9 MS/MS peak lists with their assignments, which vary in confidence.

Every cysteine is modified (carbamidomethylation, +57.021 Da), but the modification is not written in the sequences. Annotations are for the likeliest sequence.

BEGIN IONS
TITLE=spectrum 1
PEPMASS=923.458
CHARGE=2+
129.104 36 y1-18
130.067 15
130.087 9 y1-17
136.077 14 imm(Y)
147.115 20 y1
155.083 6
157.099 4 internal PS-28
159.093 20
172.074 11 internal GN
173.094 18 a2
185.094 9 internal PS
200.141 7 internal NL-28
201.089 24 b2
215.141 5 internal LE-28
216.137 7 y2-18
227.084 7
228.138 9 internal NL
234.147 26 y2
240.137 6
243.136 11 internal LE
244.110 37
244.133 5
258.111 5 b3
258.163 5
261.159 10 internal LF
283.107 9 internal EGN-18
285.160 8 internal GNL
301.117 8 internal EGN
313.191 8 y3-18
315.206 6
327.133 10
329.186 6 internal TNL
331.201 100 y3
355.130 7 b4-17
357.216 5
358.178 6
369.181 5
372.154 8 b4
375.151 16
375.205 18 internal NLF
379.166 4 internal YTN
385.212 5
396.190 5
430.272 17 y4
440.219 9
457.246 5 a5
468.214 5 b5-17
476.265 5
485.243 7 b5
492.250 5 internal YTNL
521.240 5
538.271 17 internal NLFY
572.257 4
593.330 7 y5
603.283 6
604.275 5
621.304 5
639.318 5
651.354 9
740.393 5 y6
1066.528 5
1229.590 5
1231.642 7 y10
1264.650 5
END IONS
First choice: AEGNLEYTNLFYVPSK via the M+1 peak - 85%; else AEGNLEYTN(+0.98)LFYVPSK - 5%
Intensity explained: 68%; Backbone bonds with an ion: 11 of 15; Precursor neutral mass: 1844.901 Da (M+1 peak); Residues whose order the peaks leave open: A1-E2, Y7-L10

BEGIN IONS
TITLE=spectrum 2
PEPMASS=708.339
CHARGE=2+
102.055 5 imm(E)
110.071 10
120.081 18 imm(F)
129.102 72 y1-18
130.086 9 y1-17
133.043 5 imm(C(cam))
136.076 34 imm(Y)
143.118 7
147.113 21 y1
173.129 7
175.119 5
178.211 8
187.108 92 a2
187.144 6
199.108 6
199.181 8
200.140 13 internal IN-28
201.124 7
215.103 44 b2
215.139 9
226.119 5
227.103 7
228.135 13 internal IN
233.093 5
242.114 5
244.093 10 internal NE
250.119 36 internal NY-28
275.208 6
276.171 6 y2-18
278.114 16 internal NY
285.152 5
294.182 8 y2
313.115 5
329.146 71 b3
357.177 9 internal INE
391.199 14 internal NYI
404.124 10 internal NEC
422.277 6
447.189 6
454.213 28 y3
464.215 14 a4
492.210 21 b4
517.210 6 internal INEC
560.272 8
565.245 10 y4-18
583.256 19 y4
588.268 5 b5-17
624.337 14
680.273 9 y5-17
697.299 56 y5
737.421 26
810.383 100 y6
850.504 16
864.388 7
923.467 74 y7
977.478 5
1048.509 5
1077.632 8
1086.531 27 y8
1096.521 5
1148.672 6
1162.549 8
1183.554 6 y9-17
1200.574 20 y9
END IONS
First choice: DVNYIINECFK via the M+1 peak - 99%
Intensity explained: 80%; Backbone bonds with an ion: 9 of 10; Precursor neutral mass: 1414.663 Da (M+1 peak); Residues whose order the peaks leave open: D1-V2

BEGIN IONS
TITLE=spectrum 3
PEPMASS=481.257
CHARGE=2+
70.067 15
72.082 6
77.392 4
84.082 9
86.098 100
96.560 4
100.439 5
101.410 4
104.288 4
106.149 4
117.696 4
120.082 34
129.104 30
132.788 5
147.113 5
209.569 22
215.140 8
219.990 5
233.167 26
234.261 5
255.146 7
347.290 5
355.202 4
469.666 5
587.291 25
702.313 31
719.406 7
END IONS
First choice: unassigned
Precursor neutral mass: 960.499 Da

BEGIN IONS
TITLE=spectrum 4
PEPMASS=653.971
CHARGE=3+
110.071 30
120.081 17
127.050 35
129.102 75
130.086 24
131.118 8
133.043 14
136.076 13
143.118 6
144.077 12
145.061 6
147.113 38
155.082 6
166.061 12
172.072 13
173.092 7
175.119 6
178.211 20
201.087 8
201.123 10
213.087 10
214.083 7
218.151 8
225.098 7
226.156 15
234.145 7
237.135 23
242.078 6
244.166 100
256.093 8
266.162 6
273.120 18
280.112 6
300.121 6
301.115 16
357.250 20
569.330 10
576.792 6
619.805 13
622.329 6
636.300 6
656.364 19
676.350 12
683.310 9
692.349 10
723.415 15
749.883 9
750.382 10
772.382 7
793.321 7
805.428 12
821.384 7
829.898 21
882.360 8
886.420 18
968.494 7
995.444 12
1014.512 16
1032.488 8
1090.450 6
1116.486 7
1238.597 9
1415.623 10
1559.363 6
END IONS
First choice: unknown
Precursor neutral mass: 1958.891 Da

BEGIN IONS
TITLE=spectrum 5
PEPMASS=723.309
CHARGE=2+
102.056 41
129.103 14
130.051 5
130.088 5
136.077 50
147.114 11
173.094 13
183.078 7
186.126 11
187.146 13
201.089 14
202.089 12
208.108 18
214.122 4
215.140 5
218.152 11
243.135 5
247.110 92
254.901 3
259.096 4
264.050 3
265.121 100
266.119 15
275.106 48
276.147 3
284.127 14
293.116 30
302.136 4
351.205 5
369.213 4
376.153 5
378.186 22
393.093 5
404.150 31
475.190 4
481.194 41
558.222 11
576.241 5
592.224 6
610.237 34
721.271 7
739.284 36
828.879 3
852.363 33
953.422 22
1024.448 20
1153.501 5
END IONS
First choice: no confident match
Precursor neutral mass: 1444.603 Da

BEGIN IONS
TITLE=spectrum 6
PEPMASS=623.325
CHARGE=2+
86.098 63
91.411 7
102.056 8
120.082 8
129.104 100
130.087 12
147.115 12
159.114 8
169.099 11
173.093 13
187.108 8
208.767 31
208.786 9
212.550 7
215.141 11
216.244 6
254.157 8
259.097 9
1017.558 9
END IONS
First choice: none found
Precursor neutral mass: 1244.635 Da

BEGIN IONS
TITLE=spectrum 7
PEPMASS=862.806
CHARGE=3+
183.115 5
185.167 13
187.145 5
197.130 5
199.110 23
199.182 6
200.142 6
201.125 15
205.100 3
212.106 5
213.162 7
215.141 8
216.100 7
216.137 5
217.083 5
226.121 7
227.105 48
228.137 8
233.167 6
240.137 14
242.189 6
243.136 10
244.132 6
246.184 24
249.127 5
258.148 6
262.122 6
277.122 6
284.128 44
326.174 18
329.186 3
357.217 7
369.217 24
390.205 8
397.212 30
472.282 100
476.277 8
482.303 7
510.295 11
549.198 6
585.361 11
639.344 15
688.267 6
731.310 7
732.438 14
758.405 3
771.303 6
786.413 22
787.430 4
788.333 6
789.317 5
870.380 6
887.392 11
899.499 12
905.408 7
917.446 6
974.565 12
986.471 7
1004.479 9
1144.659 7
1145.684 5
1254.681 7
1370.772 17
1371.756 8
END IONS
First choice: no reliable match
Precursor neutral mass: 2585.396 Da

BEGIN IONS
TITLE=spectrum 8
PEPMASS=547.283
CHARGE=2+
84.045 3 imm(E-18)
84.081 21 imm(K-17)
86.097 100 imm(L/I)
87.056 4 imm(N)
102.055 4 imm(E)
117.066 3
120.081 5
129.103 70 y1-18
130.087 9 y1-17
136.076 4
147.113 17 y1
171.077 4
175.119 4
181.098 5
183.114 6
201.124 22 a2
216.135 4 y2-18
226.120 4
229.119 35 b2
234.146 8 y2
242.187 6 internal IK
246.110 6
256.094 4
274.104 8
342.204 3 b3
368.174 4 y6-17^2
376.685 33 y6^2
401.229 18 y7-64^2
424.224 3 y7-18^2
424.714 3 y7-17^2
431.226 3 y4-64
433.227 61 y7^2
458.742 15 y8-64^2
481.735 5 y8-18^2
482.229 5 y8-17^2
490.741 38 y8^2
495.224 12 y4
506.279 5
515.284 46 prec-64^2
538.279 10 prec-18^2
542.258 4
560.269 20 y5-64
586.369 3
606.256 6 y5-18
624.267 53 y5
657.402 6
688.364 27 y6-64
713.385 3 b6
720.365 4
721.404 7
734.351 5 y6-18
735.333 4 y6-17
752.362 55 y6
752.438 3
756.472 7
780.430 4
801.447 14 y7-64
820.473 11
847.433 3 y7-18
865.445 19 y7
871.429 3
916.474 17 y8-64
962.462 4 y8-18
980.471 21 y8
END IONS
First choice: IDIKENM(+15.99)SK - 99%
Intensity explained: 88%; Backbone bonds with an ion: 8 of 8; Precursor neutral mass: 1092.551 Da; Residues whose order the peaks leave open: none

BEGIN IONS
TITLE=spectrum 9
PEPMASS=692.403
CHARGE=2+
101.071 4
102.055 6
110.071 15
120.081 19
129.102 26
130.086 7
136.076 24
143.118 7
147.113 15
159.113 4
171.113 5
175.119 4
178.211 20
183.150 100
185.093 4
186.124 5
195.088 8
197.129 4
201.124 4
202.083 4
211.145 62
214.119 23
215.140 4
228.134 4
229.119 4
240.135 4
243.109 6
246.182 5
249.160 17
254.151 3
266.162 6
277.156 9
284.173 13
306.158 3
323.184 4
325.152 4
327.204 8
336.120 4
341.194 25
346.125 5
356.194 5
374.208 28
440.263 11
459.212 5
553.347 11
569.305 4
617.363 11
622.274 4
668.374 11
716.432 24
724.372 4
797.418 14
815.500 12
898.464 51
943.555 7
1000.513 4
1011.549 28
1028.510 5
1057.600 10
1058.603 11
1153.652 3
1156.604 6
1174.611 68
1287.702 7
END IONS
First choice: unassigned
Precursor neutral mass: 1382.791 Da

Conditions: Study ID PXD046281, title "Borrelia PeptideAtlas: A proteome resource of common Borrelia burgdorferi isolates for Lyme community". The sample was prepared from Borreliella burgdorferi.